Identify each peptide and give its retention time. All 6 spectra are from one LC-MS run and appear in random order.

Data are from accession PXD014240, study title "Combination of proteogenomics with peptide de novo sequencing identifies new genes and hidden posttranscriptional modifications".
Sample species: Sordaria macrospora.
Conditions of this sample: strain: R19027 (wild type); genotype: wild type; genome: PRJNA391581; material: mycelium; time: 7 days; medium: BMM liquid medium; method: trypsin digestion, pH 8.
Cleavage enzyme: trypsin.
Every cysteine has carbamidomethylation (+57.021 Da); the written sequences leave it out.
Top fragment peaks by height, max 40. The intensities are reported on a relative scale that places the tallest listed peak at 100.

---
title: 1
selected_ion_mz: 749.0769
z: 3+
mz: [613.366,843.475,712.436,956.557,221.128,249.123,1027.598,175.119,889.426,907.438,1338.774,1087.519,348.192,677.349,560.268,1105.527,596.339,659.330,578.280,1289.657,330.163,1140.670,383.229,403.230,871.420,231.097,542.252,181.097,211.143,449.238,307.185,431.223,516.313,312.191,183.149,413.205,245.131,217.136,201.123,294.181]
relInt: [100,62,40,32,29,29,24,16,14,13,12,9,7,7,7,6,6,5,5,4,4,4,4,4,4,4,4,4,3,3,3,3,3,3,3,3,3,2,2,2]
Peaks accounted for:
m/z 175.119: y1
m/z 183.149: internal PL-CO
m/z 201.123: internal VT
m/z 211.143: internal PL
m/z 217.136: internal LM-CO
m/z 221.128: a2
m/z 231.097: internal TE
m/z 245.131: internal LM
m/z 249.123: b2
m/z 294.181: internal PTL-H2O
m/z 307.185: y5++
m/z 312.191: internal PTL
m/z 330.163: internal VTE
m/z 348.192: b3
m/z 383.229: internal PTLA
m/z 403.230: y3
m/z 431.223: b4-H2O
m/z 449.238: b4
m/z 516.313: y4
m/z 560.268: b5-H2O
m/z 578.280: b5
m/z 596.339: y5-NH3
m/z 613.366: y5
m/z 677.349: b6
m/z 712.436: y6
m/z 843.475: y7
m/z 889.426: b8-H2O
m/z 907.438: b8
m/z 956.557: y8
m/z 1027.598: y9
m/z 1087.519: b10-H2O
m/z 1105.527: b10
m/z 1140.670: y10
m/z 1289.657: b12
m/z 1338.774: y12
What it could be:
  TFVTEVTEPTLALMVPLLDR (firm)
RT (min): 113.5

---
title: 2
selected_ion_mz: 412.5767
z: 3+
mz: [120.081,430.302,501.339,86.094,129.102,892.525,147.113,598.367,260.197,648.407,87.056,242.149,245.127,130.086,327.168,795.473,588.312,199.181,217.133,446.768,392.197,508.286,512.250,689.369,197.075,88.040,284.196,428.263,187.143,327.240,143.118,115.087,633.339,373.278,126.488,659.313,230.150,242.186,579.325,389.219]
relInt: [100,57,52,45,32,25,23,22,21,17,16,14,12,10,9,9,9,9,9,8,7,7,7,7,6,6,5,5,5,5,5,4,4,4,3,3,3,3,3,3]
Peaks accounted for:
m/z 86.094: imm. L/I
m/z 87.056: a1
m/z 120.081: imm. F
m/z 129.102: y1-H2O
m/z 130.086: y1-NH3
m/z 147.113: y1
m/z 187.143: y3++
m/z 217.133: internal PF-CO
m/z 230.150: internal TK
m/z 242.149: internal AGL
m/z 242.186: y2-H2O
m/z 245.127: internal PF
m/z 260.197: y2
m/z 284.196: internal GLI
m/z 327.168: b3-NH3
m/z 373.278: y3
m/z 389.219: internal FAGL
m/z 392.197: internal PFF
m/z 430.302: y4
m/z 446.768: y8++
m/z 501.339: y5
m/z 588.312: b5
m/z 633.339: internal PFFAGL
m/z 648.407: y6
m/z 795.473: y7
m/z 892.525: y8
What it could be:
  NTKPFFAGLIK (firm)
RT (min): 48.7

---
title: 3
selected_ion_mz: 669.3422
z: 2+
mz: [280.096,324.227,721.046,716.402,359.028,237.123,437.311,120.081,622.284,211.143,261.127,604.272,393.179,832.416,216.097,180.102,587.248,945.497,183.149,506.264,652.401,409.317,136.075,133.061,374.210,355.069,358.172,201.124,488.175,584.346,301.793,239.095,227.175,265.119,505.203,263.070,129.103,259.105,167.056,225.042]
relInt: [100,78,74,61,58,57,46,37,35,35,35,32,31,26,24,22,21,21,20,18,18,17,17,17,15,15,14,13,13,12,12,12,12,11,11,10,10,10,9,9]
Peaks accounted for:
m/z 133.061: y1
m/z 136.075: imm. Y
m/z 183.149: internal PI-CO
m/z 211.143: internal PI
m/z 216.097: y2-CH4SO
m/z 227.175: internal IL
m/z 237.123: a2
m/z 259.105: internal GSN
m/z 261.127: internal LM[Oxidation]
m/z 263.070: y2-NH3
m/z 265.119: b2
m/z 280.096: y2
m/z 324.227: internal PIL
m/z 358.172: internal GSNV
m/z 374.210: internal LLM[Oxidation]
m/z 393.179: y3
m/z 437.311: internal PILL
m/z 505.203: b5-H2O
m/z 506.264: y4
m/z 584.346: internal PILLM[Oxidation]
m/z 604.272: b6-H2O
m/z 622.284: b6
m/z 652.401: y6-CH4SO
m/z 716.402: y6
m/z 832.416: b8
m/z 945.497: b9
What it could be:
  TYGSNVPILLM[Oxidation]N (firm)
RT (min): 73.1

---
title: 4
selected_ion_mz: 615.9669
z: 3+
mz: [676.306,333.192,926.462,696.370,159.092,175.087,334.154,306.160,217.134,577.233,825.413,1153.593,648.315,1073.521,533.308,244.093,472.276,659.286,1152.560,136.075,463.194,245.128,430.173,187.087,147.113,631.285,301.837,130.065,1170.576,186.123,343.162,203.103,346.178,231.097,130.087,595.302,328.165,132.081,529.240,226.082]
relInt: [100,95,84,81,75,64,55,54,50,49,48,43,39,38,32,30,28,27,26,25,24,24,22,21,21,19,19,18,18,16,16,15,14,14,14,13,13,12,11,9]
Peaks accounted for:
m/z 130.087: y1-NH3
m/z 136.075: imm. Y
m/z 147.113: y1
m/z 159.092: imm. W
m/z 203.103: internal TE-CO
m/z 217.134: internal PF-CO
m/z 226.082: internal EN-H2O
m/z 231.097: internal TE
m/z 244.093: internal EN
m/z 245.128: internal PF
m/z 306.160: a2
m/z 328.165: internal PFT-H2O
m/z 333.192: y2
m/z 334.154: b2
m/z 343.162: internal ENV
m/z 346.178: internal PFT
m/z 430.173: internal WEN
m/z 463.194: b3
m/z 529.240: internal WENV
m/z 533.308: y4
m/z 577.233: b4
m/z 648.315: a5
m/z 659.286: b5-NH3
m/z 676.306: b5
m/z 696.370: y5
m/z 825.413: y6
m/z 926.462: y7
m/z 1073.521: y8
m/z 1152.560: y9-H2O
m/z 1170.576: y9
What it could be:
  FWENVPFTEYSIWK (firm)
RT (min): 90.8

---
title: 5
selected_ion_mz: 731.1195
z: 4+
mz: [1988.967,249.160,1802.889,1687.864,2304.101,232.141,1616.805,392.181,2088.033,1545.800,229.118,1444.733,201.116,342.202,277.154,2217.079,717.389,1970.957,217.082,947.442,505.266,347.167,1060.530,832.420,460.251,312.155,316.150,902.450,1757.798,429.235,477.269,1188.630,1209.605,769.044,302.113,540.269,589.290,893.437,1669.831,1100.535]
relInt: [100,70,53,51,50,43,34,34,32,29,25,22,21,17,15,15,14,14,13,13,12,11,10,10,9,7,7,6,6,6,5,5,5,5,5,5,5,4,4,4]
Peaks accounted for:
m/z 217.082: internal SE
m/z 229.118: internal ID
m/z 232.141: y2
m/z 249.160: a2
m/z 277.154: b2
m/z 302.113: internal WD
m/z 316.150: internal SEV
m/z 342.202: internal IDL
m/z 347.167: y3
m/z 392.181: b3
m/z 429.235: internal DLLS
m/z 460.251: y4
m/z 477.269: a4
m/z 505.266: b4
m/z 589.290: y5
m/z 717.389: y6
m/z 832.420: y7
m/z 893.437: y17-NH3++
m/z 947.442: y8
m/z 1060.530: y9
m/z 1100.535: y20-NH3++
m/z 1188.630: y10
m/z 1444.733: y13
m/z 1545.800: y14
m/z 1687.864: y16
m/z 1802.889: y17
m/z 1970.957: y18-H2O
m/z 1988.967: y18
m/z 2088.033: y19
m/z 2217.079: y20
m/z 2304.101: y21
What it could be:
  YIDLLSEVWDAATGAQKIDDKELN[Deamidated]GR (firm)
RT (min): 93.1

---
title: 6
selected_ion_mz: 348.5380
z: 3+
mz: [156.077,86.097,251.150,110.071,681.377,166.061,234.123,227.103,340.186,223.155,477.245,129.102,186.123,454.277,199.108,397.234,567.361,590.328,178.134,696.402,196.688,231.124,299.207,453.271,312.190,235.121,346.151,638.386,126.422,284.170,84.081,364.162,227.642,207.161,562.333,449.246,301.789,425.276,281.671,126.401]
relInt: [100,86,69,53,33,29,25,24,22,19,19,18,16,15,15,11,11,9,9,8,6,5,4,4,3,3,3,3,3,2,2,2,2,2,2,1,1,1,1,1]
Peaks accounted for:
m/z 84.081: imm. K-NH3
m/z 86.097: imm. L/I
m/z 110.071: imm. H
m/z 156.077: y1
m/z 186.123: internal GK
m/z 199.108: internal PE-CO
m/z 223.155: a2
m/z 227.103: internal PE
m/z 227.642: y4++
m/z 235.121: internal HP
m/z 251.150: b2
m/z 284.170: y2
m/z 299.207: internal LGK
m/z 340.186: internal PEL
m/z 346.151: internal HPE-H2O
m/z 364.162: internal HPE
m/z 397.234: y7++
m/z 453.271: internal PELL
m/z 454.277: y4
m/z 477.245: b4
m/z 562.333: a5
m/z 567.361: y5
m/z 590.328: b5
m/z 638.386: internal PELLGK
m/z 696.402: y6
What it could be:
  LHPELLGKH (firm)
RT (min): 12.0